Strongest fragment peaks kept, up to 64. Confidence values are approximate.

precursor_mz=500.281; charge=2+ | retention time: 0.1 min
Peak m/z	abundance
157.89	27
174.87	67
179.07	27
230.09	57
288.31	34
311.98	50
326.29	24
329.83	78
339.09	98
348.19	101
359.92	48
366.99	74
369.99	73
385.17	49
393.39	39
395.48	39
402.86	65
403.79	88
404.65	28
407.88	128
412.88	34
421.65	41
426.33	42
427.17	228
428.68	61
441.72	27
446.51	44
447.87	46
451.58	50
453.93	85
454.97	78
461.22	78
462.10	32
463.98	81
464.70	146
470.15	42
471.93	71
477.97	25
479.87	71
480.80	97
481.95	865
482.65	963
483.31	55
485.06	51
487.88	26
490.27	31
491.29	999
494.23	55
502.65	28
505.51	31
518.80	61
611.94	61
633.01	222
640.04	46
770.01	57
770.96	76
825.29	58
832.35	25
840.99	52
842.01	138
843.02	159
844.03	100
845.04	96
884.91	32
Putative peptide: [TMT6plex]-HSSVQGR (fairly high, 90%)
Monoisotopic mass: 998.5460 Da
Intensity explained: 25%
Bonds covered: 4 of 6
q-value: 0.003
Source protein: Lamin-B2 (Lmnb2, P21619)
Protein positions: 555-561
Taxon: Mus musculus
Observed mass: 998.547 Da
Order taken from the database: S3-V4, Q5-G6
Peak identities:
- y1-NH3, 157.89
- y1, 174.87
- a1, 339.09
- y3, 359.92
- b1, 366.99
- b2, 453.93
- prec-H2O 2+, 491.29
- y6, 633.01
- b4, 640.04
- b6, 825.29

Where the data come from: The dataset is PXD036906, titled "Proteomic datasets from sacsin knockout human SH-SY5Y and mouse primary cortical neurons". The sample was taken from Mus musculus. Peptides were generated by digestion with trypsin. Dissociation method: CID. Expect fragment mass errors of up to 0.5 m/z.